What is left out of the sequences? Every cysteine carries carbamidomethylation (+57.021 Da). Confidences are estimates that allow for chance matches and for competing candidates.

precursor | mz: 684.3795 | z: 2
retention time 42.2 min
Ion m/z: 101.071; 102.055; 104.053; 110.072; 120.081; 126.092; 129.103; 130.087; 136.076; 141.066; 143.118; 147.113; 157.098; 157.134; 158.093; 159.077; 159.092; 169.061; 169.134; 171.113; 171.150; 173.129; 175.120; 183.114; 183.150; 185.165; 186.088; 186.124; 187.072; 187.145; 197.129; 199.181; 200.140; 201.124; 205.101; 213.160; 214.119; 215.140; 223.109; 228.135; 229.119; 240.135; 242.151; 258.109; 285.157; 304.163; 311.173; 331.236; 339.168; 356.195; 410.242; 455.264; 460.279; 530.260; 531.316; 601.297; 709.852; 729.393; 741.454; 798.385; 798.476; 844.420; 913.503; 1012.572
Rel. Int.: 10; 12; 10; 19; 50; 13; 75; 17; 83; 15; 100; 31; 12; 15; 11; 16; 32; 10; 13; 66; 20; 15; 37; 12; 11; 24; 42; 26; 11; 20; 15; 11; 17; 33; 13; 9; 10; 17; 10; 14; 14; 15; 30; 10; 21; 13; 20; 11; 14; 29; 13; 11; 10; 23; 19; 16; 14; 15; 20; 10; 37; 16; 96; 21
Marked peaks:
| m/z | ion |
|---|---|
| 147.113 | y1 |
| 331.236 | y3 |
| 460.279 | y4 |
| 531.316 | y5 |
| 741.454 | y7 |
| 798.476 | y8 |
| 913.503 | y9 |
| 1012.572 | y10 |
| 171.113 | b2 |
| 242.151 | b3 |
| 356.195 | b4 |
| 455.264 | b5 |
| 129.103 | y1-H2O |
| 130.087 | y1-NH3 |
| 339.168 | b4-NH3 |
| 143.118 | a2 |
| 285.157 | internal VAN |
| 102.055 | imm. E |
Call: AVANVN(+0.98)GPIAEALK [very strong]
Modifications: deamidation on N6; Matched intensity: 42%; Cleavages seen: 10 of 13; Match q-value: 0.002; Neutral mass: 1366.744 Da

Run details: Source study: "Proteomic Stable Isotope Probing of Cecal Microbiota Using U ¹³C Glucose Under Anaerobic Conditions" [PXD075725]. Recorded for this sample: organism: mouse cecal microbiota; treatment: 100% U-13C glucose labelling; medium: deoxygenated M9 medium with 0.3 g/L sodium thioglycolate; setting: anaerobic incubation. The peptides result from digestion with trypsin. Fragmentation by HCD; spectra measured on Orbitrap Fusion Lumos.